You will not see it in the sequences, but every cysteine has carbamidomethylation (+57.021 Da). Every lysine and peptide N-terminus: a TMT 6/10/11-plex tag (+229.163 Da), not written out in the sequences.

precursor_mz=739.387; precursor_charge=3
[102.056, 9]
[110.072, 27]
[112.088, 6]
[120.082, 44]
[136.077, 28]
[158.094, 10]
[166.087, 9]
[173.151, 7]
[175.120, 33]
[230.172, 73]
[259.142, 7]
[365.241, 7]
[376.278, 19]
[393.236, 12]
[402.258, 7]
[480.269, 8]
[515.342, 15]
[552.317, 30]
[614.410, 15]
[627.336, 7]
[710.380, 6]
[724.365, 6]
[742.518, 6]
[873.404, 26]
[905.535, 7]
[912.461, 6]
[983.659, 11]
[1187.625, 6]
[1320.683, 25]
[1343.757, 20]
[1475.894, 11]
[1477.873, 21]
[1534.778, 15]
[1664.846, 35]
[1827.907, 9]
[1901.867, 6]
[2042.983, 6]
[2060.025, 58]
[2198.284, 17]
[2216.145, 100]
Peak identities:
y1+	175.120
y4+	552.317
y6+	724.365
y9+	1343.757
y13++	912.461
b1+	393.236
b2+	480.269
b3+	627.336
b5+	873.404
b10+	1664.846
b11+	1827.907
y1-NH3+	158.094
y2-NH3+	259.142
a1+	365.241
precursor+	2216.145
immonium R-NH3	112.088
immonium F	120.082
immonium Y	136.077
intact tag	230.172
Peptide: YSFMDVYKGDYITR
P(correct): 0.99
Modified residues: only the fixed ones; Formula: C97[13C]8H156N20[15N]2O28S; Theoretical neutral mass: 2215.1389 Da; Matched intensity: 61%; Protein's organism: Cupriavidus necator; Precursor neutral mass: 2215.139 Da

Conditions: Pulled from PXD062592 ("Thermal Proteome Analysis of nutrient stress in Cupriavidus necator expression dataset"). The material is from Cupriavidus necator H16. Sample details: strain: H16; material: cells. Proteins were cut into peptides with trypsin. Acquired on Q Exactive. The peak lists were processed by MaxQuant, which moves fragments of known charge to their 1+ m/z.